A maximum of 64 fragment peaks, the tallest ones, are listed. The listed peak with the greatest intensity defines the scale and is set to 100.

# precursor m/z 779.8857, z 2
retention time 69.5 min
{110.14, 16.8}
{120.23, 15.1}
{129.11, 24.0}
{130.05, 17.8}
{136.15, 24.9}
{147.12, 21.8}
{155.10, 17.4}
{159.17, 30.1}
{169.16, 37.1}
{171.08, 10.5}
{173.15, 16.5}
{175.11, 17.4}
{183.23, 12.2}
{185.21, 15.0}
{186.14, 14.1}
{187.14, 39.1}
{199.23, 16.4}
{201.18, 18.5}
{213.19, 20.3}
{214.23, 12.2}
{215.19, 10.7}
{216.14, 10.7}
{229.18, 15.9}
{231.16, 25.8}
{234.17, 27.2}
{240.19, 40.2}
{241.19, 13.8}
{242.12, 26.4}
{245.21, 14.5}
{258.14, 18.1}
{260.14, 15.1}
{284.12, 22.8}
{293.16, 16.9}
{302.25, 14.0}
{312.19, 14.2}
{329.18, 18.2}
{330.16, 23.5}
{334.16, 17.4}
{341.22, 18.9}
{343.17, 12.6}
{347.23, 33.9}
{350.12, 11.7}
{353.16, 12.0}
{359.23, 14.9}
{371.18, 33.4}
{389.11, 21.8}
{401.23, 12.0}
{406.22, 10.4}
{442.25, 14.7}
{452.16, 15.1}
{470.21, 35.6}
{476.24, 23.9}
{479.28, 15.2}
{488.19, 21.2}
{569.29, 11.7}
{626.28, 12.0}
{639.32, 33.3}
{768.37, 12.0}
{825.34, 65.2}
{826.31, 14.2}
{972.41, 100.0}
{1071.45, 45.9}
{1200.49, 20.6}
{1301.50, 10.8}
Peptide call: VSATEVFGEYELSK (very strong)
Elemental formula: C70H107N15O25 | Intensity explained: 56% | Bond coverage: 12 of 13 | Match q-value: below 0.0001 | Observed mass: 1557.757 Da | Order not shown by the fragments: V1-S2
Fragment assignments:
| m/z | ion |
|---|---|
| 129.11 | y1-H2O |
| 136.15 | immonium Y |
| 147.12 | y1 |
| 159.17 | a2 |
| 169.16 | b2-H2O |
| 187.14 | b2 |
| 216.14 | y2-H2O |
| 234.17 | y2 |
| 240.19 | b3-H2O |
| 258.14 | b3 |
| 329.18 | y3-H2O |
| 330.16 | y3-NH3 |
| 341.22 | b4-H2O |
| 347.23 | y3 |
| 359.23 | b4 |
| 470.21 | b5-H2O |
| 476.24 | y4 |
| 488.19 | b5 |
| 569.29 | b6-H2O |
| 639.32 | y5 |
| 768.37 | y6 |
| 825.34 | y7 |
| 826.31 | y7 M+1 |
| 972.41 | y8 |
| 1071.45 | y9 |
| 1200.49 | y10 |
| 1301.50 | y11 |

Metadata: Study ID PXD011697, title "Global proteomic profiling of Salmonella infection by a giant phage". Organism(s): Salmonella phage SPN3US. Recorded for this sample: material: cells; medium: M9CA medium with glucose. Protease for the digest: trypsin. The experiment used Orbitrap Fusion Lumos as its mass spectrometer. Fragments were measured at unit resolution, so match them within 0.5 m/z.